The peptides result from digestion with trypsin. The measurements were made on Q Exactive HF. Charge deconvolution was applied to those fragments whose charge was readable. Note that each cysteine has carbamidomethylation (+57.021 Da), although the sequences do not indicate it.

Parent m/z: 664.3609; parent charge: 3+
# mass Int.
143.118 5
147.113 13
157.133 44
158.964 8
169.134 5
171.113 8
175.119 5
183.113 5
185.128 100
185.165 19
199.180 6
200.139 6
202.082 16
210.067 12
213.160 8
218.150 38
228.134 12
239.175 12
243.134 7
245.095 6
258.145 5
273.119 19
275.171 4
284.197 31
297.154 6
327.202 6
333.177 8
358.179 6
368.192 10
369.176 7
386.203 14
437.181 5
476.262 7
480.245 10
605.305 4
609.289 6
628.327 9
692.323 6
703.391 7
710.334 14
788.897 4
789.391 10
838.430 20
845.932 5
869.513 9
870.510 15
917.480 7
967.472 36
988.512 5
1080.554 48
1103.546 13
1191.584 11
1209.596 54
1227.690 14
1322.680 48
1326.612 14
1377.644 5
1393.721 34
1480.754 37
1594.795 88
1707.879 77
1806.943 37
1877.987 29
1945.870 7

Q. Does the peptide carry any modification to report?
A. No modification to report.

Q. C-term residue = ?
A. Lysine, i.e. K.

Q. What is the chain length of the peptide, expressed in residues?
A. Peptide length = 18 residues.

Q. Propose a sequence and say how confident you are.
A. IAVINSALEIEKTEFDAK
Confidence: almost certain, 99%

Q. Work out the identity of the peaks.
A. 147.113 (y1), 218.150 (y2), 333.177 (y3), 480.245 (y4), 609.289 (y5), 710.334 (y6), 838.430 (y7), 967.472 (y8), 1080.554 (y9), 1209.596 (y10), 605.305 (y10^2), 1322.680 (y11), 1393.721 (y12), 1480.754 (y13), 1594.795 (y14), 1707.879 (y15), 1806.943 (y16), 1877.987 (y17), 185.128 (b2), 284.197 (b3), 200.139 (y2-18), 692.323 (y6-18), 1191.584 (y10-18), 788.897 (y14-18^2), 789.391 (y14-17^2), 845.932 (y15-17^2), 157.133 (a2), 143.118 (int. AV-28), 171.113 (int. AV), 185.165 (int. VI-28), 202.082 (int. NS), 213.160 (int. VI), 228.134 (int. IN), 243.134 (int. LE), 258.145 (int. EK), 273.119 (int. NSA), 327.202 (int. VIN), 386.203 (int. INSA)